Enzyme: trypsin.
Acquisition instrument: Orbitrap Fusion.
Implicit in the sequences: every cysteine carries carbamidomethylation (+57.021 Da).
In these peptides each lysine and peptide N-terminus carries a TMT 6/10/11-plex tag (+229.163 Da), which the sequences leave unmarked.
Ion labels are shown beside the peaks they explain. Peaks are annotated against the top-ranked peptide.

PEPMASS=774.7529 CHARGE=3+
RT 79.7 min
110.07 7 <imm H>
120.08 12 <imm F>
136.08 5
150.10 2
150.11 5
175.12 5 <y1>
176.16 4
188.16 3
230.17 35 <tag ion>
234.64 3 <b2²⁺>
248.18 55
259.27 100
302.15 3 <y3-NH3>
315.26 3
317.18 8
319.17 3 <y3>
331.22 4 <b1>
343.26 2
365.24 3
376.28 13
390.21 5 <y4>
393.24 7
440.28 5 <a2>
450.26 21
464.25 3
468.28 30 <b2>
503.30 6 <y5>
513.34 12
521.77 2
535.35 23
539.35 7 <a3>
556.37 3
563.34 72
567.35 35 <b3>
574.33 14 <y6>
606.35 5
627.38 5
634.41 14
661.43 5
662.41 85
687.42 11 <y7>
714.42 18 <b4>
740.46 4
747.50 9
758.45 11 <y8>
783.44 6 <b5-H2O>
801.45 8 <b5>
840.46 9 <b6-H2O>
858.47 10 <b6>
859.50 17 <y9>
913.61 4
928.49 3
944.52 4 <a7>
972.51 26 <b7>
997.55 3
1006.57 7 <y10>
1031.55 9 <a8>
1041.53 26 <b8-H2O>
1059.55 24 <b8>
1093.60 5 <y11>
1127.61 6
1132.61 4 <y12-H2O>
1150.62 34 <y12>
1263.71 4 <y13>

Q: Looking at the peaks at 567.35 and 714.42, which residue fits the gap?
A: The residue mass of phenylalanine (F) is 147.07, which matches the gap of 147.07.

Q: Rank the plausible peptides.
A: THVFSGNSIGSFTALALASGR
ID confidence: 0.99

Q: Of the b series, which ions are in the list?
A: b1, b2, b3, b4, b5, b6, b7 and b8.

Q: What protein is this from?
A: Putative sporulation hydrolase CotR (cotR, O06996), residues 37 to 57.

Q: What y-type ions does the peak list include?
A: y1, y3, y4, y5, y6, y7, y8, y9, y10, y11, y12 and y13.

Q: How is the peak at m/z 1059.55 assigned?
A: Peak m/z 1059.55 -> b8: the first 8 residues (THVFSGNS), charge 1+.